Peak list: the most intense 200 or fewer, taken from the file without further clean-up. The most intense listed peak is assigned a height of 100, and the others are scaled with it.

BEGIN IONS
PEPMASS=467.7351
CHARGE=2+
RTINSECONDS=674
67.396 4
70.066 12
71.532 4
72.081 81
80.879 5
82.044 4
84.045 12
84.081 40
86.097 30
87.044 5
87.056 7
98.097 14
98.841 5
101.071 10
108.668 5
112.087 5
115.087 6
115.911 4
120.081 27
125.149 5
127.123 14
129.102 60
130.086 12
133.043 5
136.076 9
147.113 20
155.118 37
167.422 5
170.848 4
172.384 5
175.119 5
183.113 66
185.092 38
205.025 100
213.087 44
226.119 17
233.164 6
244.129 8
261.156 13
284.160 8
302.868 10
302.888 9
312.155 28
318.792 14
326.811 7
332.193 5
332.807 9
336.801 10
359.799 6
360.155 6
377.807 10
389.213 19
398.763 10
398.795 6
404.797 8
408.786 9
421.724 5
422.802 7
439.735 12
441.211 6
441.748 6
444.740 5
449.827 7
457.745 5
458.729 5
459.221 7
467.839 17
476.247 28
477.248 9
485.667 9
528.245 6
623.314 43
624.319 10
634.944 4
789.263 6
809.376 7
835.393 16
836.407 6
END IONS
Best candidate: (+26.02)-VGEFSGANK [85%]; else something else [15%]
Calculated mass: 933.4556 Da; Source protein: Thioredoxin (Txn, P10639); Precursor neutral mass: 933.456 Da
Peak assignments: 147.113 y1, 261.156 y2, 332.193 y3, 389.213 y4, 476.247 y5, 623.314 y6, 809.376 y8, 183.113 b2, 312.155 b3, 459.221 b4, 129.102 y1-H2O, 130.086 y1-NH3, 244.129 y2-NH3, 441.211 b4-H2O, 528.245 b5-H2O, 98.097 a1, 155.118 a2, 284.160 a3, 458.729 precursor-H2O++, 72.081 imm(V), 84.045 imm(E-H2O), 84.081 imm(K-NH3), 87.056 imm(N), 120.081 imm(F), 477.248 y5 M+1, 624.319 y6 M+1

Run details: In terms of species, the sample is from Mus musculus. Protein cleavage by trypsin. Instrument used: Q Exactive. Fragmentation used: HCD.